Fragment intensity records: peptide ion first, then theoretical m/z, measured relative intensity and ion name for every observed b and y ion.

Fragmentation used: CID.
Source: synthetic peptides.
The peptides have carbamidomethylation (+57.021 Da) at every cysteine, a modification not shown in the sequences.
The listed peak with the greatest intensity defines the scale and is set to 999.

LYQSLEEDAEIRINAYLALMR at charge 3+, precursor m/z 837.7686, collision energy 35
245.644 10 y4 2+
277.155 30 b2
383.718 30 y6 2+
405.213 30 b3
419.243 10 y3
476.258 20 y8 2+
490.281 50 y4
492.245 50 b4
532.800 30 y9 2+
603.365 60 y5
605.329 100 b5
610.850 220 y10 2+
667.392 150 y11 2+
724.357 210 b12 2+
731.914 130 y12 2+
734.372 130 b6
766.428 160 y6
767.432 220 y13 2+
780.899 220 b13 2+
824.946 280 y14 2+
863.415 70 b7
873.439 110 b15 2+
889.467 400 y15 2+
951.508 110 y8
953.988 999 y16 2+
954.971 240 b16 2+
978.441 70 b8
1010.530 230 y17 2+
1011.513 130 b17 2+
1047.031 90 b18 2+
1049.479 70 b9
1054.046 839 y18 2+
1064.592 90 y9
1103.573 90 b19 2+
1118.076 659 y19 2+
1169.093 70 b20 2+
1178.521 50 b10
1199.607 70 y20 2+
1291.605 40 b11
1447.706 20 b12

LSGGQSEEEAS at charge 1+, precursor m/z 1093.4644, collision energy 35
443.225 30 b5
530.257 60 b6
651.247 20 y6
659.299 100 b7
788.342 260 b8
836.327 20 y8
893.348 170 y9
917.385 440 b9
980.380 60 y10
988.422 999 b10

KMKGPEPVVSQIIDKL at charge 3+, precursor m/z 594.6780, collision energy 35
244.658 100 y4 2+
260.197 90 y2
271.660 20 b5 2+
301.200 10 y5 2+
336.181 60 b6 2+
365.229 30 y6 2+
375.224 180 y3
384.707 60 b7 2+
388.238 30 b3
408.745 40 y7 2+
434.241 410 b8 2+
445.259 90 b4
458.279 100 y8 2+
483.776 509 b9 2+
488.308 290 y4
507.813 30 y9 2+
527.292 130 b10 2+
542.312 80 b5
556.340 380 y10 2+
601.392 110 y5
620.861 20 y11 2+
647.863 420 b12 2+
669.387 20 y12 2+
671.354 290 b6
697.898 90 y13 2+
704.405 599 b13 2+
729.451 70 y6
761.919 959 b14 2+
768.407 80 b7
816.483 430 y7
825.966 999 b15 2+
827.466 480 y15 2+
867.476 110 b8
915.551 290 y8
966.544 90 b9
1014.619 20 y9
1053.576 10 b10
1111.672 40 y10

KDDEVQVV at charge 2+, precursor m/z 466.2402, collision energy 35
217.155 240 y2
345.213 130 y3
358.167 150 b6 2+
407.701 999 b7 2+
444.282 60 y4
488.199 50 b4
587.267 210 b5
715.326 709 b6
814.394 819 b7

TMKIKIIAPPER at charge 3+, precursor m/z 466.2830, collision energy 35
175.119 40 y1
201.111 10 y3 2+
233.095 80 b2
249.637 460 y4 2+
285.156 60 y5 2+
301.688 20 b5 2+
341.698 20 y6 2+
358.230 100 b6 2+
361.190 30 b3
398.240 40 y7 2+
401.214 450 y3
414.772 150 b7 2+
450.291 210 b8 2+
474.274 80 b4
498.267 999 y4
498.817 300 b9 2+
518.829 80 y9 2+
569.304 509 y5
582.877 400 y10 2+
602.369 110 b5
611.865 40 b11 2+
648.397 50 y11 2+
682.388 150 y6
715.453 120 b6
795.472 40 y7
828.538 40 b7
899.575 90 b8

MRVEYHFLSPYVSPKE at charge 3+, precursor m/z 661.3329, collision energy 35
276.155 70 y2
288.149 20 b2
373.208 220 y3
387.217 30 b3
408.695 999 b6 2+
410.216 110 y7 2+
453.732 40 y8 2+
460.240 170 y4
482.229 809 b7 2+
510.274 20 y9 2+
516.260 320 b4
538.771 390 b8 2+
559.309 100 y5
582.287 519 b9 2+
583.808 90 y10 2+
630.813 50 b10 2+
652.338 30 y11 2+
679.323 220 b5
712.345 350 b11 2+
722.372 80 y6
733.869 330 y12 2+
761.879 430 b12 2+
798.391 40 y13 2+
805.395 719 b13 2+
816.382 490 b6
819.425 869 y7
847.925 50 y14 2+
853.922 150 b14 2+
906.457 779 y8
917.969 70 b15 2+
925.975 20 y15 2+
963.451 80 b7
1019.541 440 y9
1076.535 130 b8
1163.567 120 b9
1166.609 190 y10

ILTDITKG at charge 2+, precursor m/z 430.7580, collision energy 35
204.134 20 y2
227.175 360 b2
305.182 30 y3
317.674 30 y6 2+
328.223 40 b3
374.216 20 y7 2+
393.242 170 b7 2+
418.266 50 y4
443.250 20 b4
533.293 60 y5
556.334 40 b5
634.341 999 y6
657.382 50 b6
747.425 70 y7

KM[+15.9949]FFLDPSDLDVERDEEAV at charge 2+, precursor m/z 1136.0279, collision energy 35
570.274 10 b4
587.783 10 y10 2+
683.359 40 b5
712.842 10 b12 2+
718.337 50 y6
737.339 10 y13 2+
777.363 20 b13 2+
798.385 410 b6
847.379 50 y7
855.414 20 b14 2+
912.927 60 b15 2+
924.929 10 y16 2+
946.448 160 y8
977.449 60 b16 2+
982.470 30 b8
998.463 20 y17 2+
1041.970 80 b17 2+
1061.475 40 y9
1071.980 180 y18 2+
1077.488 140 b18 2+
1097.497 90 b9
1174.559 150 y10
1210.581 10 b10
1289.586 20 y11
1325.608 50 b11
1376.618 20 y12
1424.677 20 b12
1473.670 999 y13
1553.719 20 b13
1588.697 80 y14
1701.781 30 y15
1848.850 10 y16
1995.918 30 y17

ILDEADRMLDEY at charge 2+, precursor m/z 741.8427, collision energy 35
227.175 40 b2
311.124 60 y2
342.202 50 b3
413.692 90 y6 2+
426.151 190 y3
471.245 60 b4
472.729 30 b8 2+
529.271 100 b9 2+
539.235 90 y4
542.282 100 b5
571.245 20 y9 2+
586.784 350 b10 2+
628.759 100 y10 2+
651.306 999 b11 2+
657.309 80 b6
670.275 110 y5
685.301 60 y11 2+
813.410 200 b7
826.376 80 y6
941.403 130 y7
944.451 270 b8
1012.440 100 y8
1057.535 959 b9
1141.483 50 y9
1172.562 420 b10
1256.510 240 y10
1301.604 170 b11
1369.594 10 y11

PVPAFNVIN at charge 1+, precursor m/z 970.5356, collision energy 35
365.218 30 b4
459.256 10 y4
512.287 180 b5
606.325 30 y5
626.330 80 b6
725.398 470 b7
774.414 999 y7
838.482 689 b8
873.483 20 y8

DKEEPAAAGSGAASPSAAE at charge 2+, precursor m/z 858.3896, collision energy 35
290.135 10 y3
373.172 20 b3
474.219 689 y5
502.214 210 b4
542.749 10 b12 2+
561.251 380 y6
599.267 20 b5
621.784 10 b14 2+
632.289 110 y7
670.304 170 b6
703.326 50 y8
713.826 100 b16 2+
741.341 529 b7
749.344 579 b17 2+
760.347 180 y9
784.863 569 b18 2+
800.876 10 y18 2+
812.378 609 b8
847.379 30 y10
869.400 70 b9
904.401 599 y11
956.432 190 b10
975.438 440 y12
1013.453 90 b11
1046.475 190 y13
1084.491 260 b12
1117.512 20 y14
1155.528 639 b13
1214.565 490 y15
1242.560 999 b14
1343.607 30 y16
1426.645 50 b16
1472.650 20 y17
1497.682 30 b17

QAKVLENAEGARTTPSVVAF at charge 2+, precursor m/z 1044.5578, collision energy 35
427.266 30 b4
540.350 20 b5
619.345 140 y6
653.344 10 y13 2+
669.393 50 b6
684.865 20 b13 2+
720.393 20 y7
735.389 20 b14 2+
783.436 40 b7
821.440 20 y8
827.431 60 b16 2+
854.473 110 b8
876.966 440 b17 2+
926.500 999 b18 2+
945.010 160 y18 2+
962.018 819 b19 2+
977.541 130 y9
980.529 40 y19 2+
983.516 120 b9
1105.600 200 y11
1111.574 70 b11
1234.643 120 y12
1267.675 40 b12
1305.680 100 y13
1368.723 40 b13
1419.723 150 y14
1469.771 170 b14
1548.765 100 y15
1661.849 70 y16
1760.918 30 y17

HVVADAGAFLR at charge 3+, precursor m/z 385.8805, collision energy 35
175.119 120 y1
218.139 80 y3 2+
253.658 80 y4 2+
261.637 10 b5 2+
282.169 190 y5 2+
288.203 170 y2
297.156 160 b6 2+
317.687 80 y6 2+
325.666 250 b7 2+
361.185 559 b8 2+
375.201 50 y7 2+
407.240 30 b4
435.271 999 y3
491.261 60 b10 2+
506.309 130 y4
522.267 190 b5
563.330 150 y5
593.304 140 b6
650.326 180 b7
721.363 50 b8

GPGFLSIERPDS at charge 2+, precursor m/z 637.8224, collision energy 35
212.103 30 b3
318.130 200 y3
359.171 160 b4
472.255 450 b5
474.231 270 y4
479.261 40 b9 2+
527.788 50 b10 2+
532.275 30 y9 2+
559.287 150 b6
560.785 40 y10 2+
585.301 420 b11 2+
603.273 420 y5
609.312 280 y11 2+
672.372 80 b7
716.357 330 y6
801.414 80 b8
803.389 999 y7
916.473 639 y8
957.515 400 b9
1063.542 50 y9
1120.563 70 y10